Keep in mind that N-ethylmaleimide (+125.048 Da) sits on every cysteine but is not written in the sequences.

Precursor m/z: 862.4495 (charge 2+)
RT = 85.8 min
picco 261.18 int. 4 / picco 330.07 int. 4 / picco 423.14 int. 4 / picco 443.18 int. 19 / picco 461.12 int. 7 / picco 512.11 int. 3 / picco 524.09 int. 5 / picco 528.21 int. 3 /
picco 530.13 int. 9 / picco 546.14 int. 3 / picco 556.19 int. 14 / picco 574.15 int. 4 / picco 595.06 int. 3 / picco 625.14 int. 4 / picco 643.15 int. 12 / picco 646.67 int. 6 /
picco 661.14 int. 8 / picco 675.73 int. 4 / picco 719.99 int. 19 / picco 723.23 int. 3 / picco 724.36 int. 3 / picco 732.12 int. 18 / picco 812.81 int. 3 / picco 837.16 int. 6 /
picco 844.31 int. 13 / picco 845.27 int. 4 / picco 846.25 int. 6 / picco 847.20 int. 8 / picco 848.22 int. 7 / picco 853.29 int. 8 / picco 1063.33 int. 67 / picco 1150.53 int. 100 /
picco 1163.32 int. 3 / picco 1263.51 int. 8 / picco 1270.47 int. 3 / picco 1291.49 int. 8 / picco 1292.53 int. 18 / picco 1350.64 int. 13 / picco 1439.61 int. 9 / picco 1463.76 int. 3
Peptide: FILSISPENQATFEK
Chance of being right: 99%
Also possible: none in contention
Mods: none
Formula: C79H122N18O25
Explained intensity: 70%
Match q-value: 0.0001
Observed mass: 1722.884 Da
Stretches of unproven order: F1-I2, P7-E8, F13-K15
Ion assignments: 261.18 -> b(2); 423.14 -> y(3); 443.18 -> b(4)-18; 461.12 -> b(4); 524.09 -> y(4); 546.14 -> a(5); 556.19 -> b(5)-18; 574.15 -> b(5); 595.06 -> y(5); 643.15 -> b(6)-18; 661.14 -> b(6); 675.73 -> y(12)^2; 723.23 -> y(6); 732.12 -> y(13)^2; 837.16 -> y(7); 853.29 -> parent-18^2; 1063.33 -> y(9); 1150.53 -> y(10); 1263.51 -> y(11); 1350.64 -> y(12); 1463.76 -> y(13)

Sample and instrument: The peptides result from digestion with trypsin. How were the spectra acquired? On Orbitrap Fusion Lumos, using CID. Fragment tolerance: 0.5 m/z.